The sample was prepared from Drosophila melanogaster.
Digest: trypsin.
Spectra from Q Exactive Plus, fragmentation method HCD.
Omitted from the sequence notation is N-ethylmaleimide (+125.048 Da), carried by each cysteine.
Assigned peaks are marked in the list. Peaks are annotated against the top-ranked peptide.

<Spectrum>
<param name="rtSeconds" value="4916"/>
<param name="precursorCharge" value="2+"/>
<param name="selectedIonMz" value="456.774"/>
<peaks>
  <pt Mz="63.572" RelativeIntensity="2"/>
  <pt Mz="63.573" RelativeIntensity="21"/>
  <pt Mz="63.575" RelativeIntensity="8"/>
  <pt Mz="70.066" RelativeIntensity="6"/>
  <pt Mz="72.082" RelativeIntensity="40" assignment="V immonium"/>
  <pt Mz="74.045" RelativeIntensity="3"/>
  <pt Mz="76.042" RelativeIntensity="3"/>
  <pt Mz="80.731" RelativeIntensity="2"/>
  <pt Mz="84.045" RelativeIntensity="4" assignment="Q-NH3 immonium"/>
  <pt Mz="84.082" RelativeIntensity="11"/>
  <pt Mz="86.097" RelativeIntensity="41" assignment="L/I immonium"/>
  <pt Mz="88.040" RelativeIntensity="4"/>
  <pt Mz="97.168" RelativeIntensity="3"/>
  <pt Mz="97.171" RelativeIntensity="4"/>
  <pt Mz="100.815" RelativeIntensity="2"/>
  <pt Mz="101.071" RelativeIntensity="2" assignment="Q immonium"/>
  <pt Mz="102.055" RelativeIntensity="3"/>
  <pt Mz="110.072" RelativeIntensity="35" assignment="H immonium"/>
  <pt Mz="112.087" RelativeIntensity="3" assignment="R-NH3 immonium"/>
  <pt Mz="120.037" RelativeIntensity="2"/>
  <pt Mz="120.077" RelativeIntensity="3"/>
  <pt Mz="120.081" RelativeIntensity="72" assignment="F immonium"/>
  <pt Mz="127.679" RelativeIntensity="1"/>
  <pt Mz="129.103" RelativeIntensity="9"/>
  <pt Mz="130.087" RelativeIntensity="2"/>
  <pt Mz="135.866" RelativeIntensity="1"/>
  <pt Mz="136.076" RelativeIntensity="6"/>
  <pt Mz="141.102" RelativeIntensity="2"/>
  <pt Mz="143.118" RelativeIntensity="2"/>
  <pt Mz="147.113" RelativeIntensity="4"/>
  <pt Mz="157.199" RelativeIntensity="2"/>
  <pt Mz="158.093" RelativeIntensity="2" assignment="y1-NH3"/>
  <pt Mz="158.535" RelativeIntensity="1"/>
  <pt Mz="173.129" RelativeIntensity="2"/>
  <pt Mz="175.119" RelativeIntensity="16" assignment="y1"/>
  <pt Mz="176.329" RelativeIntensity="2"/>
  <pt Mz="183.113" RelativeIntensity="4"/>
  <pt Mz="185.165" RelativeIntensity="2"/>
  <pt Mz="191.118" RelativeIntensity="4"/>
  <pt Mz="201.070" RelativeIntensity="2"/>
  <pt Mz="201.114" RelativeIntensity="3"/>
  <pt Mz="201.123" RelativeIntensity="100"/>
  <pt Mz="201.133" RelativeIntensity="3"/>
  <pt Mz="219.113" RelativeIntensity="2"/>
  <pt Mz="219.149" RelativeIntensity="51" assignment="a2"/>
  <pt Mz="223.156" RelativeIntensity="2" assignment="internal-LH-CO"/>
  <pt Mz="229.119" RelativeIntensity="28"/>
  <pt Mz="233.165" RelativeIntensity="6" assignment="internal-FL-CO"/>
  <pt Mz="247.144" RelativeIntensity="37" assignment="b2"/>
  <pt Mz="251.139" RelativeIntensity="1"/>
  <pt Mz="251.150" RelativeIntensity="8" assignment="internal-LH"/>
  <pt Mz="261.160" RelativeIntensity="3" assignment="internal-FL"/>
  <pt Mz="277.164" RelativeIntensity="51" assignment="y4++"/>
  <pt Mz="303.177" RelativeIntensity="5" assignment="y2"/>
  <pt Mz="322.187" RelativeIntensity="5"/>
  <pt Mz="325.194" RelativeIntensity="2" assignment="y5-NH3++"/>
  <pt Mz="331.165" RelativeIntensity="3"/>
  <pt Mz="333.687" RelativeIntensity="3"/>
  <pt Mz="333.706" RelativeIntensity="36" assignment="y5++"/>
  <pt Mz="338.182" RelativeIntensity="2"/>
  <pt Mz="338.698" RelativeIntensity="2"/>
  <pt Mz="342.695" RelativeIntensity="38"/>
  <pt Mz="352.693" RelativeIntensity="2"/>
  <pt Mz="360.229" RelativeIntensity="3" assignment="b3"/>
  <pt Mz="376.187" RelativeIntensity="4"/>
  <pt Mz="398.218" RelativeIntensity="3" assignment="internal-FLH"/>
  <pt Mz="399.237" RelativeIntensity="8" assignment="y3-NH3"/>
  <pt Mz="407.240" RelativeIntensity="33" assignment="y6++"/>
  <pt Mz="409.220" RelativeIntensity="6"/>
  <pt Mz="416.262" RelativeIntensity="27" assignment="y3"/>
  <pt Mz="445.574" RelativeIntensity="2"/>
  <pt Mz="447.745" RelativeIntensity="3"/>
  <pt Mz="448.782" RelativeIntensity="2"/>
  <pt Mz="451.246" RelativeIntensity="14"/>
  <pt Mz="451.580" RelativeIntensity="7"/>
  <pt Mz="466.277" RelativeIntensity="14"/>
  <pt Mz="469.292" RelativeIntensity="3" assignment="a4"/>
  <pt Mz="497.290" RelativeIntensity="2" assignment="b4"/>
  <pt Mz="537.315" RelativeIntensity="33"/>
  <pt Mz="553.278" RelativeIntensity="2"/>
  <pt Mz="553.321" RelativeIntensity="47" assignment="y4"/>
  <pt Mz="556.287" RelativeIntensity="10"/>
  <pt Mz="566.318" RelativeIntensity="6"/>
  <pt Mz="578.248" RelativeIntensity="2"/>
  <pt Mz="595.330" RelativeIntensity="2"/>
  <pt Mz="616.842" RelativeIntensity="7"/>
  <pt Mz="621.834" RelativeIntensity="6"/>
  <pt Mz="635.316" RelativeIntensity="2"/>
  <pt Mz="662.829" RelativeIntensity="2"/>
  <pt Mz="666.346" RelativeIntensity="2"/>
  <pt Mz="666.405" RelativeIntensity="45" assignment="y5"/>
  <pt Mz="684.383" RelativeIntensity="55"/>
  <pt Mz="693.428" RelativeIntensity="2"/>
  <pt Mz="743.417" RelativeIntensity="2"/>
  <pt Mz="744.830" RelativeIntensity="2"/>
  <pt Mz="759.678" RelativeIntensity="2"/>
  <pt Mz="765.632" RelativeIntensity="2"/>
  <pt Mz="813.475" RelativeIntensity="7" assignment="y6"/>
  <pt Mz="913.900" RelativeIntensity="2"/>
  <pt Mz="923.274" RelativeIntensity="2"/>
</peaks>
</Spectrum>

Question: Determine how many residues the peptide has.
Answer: 7 residues in total.

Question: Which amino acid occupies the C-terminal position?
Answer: Arginine [R].

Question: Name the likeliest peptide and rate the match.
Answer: VFLHIQR
Certainty: firm
Apparently also in the isolation window: DLFAYRK (2+, m/z 456.75): y1 147.113, b2 229.119, b3 376.187, y3 466.277, y4 537.315, y5 684.383